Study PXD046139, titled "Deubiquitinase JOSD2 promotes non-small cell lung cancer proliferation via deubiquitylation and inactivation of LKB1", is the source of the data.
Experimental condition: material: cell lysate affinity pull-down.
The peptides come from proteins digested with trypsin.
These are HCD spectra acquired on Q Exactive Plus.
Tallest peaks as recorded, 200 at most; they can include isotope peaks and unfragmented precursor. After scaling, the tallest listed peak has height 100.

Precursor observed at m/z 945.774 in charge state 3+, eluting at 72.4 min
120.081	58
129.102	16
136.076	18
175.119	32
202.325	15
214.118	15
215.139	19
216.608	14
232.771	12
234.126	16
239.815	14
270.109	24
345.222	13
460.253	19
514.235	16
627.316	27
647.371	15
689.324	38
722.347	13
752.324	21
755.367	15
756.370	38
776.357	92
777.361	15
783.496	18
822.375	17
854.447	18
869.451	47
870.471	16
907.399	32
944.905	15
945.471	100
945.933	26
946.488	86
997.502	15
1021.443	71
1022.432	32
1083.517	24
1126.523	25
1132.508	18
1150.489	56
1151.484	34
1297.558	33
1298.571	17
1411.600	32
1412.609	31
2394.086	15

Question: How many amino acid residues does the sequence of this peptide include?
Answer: 25 amino acid residues.

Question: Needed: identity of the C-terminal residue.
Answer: Residue: arginine (R).

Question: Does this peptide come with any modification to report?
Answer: No, none to report.

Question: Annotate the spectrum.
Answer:
120.08,immonium F
175.12,y1
214.12,internal-VN
215.14,a2
270.11,internal-PGD
345.22,y3
460.25,y4
514.24,internal-PGDML
627.32,internal-PGDMLL
689.32,y6
756.37,b7
776.36,y7
777.36,y7 isotope
869.45,b8
907.40,y8
997.50,b9
1021.44,y9
1150.49,y10
1151.48,y10 isotope
1297.56,y11
1298.57,y11 isotope
1411.60,y12
1412.61,y12 isotope

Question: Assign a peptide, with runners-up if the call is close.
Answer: IEPGDMLLQVNDVNFENMSNDDAVR
Conf.: fairly confident

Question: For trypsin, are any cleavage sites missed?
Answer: Missed cleavages: none.

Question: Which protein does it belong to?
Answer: Putative segment polarity protein dishevelled homolog DVL1P1 (DVL1P1, P54792), residues 295 to 319; it is shared, with other genes numbering 1.

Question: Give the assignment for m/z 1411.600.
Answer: Assignment for m/z 1411.600: y12, i.e. the last 12 residues (NFENMSNDDAVR), charge 1+.